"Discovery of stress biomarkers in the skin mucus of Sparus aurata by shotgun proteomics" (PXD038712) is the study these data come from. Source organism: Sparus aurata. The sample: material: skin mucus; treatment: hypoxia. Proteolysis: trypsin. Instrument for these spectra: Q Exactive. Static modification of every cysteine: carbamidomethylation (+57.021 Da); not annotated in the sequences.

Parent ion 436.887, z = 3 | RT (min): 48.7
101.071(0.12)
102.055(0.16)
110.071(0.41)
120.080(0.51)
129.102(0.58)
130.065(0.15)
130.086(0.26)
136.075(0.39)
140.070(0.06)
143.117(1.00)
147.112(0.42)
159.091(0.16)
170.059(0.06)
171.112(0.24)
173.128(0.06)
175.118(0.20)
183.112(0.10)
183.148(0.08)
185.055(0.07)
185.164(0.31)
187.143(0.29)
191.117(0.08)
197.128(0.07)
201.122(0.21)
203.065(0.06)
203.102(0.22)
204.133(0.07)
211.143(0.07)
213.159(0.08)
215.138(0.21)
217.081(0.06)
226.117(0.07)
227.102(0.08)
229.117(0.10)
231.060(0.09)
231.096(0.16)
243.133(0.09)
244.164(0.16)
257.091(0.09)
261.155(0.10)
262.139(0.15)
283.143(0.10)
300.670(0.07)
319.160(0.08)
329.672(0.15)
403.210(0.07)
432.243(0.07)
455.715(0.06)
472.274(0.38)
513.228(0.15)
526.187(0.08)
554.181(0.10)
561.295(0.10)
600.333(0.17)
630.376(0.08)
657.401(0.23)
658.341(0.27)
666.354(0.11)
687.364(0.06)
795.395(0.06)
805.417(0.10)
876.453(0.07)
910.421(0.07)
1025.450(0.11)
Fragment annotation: 143.117 a2 | 129.102 y1-H2O | 147.112 y1 | 110.071 imm H | 472.274 y4 | 130.086 y1-NH3 | 171.112 b2 | 102.055 imm E | 513.228 y9(2+) | 262.139 y2 | 666.354 y6 | 1025.450 y9 | 910.421 y8 | 795.395 y7 | 455.715 y8(2+)
Candidate: GLIDDEGHPLDK
Confidence: very strong, 99%
Modifications: none | Formula: C56H89N15O21 | Monoisotopic mass: 1307.6357 Da | Matched intensity: 39% | Source protein: Rapunzel 2 (rpz2, A0A671VVZ3) | Location: 45-56 | Order taken from the database: G1-L2, G7-H8, P9-L10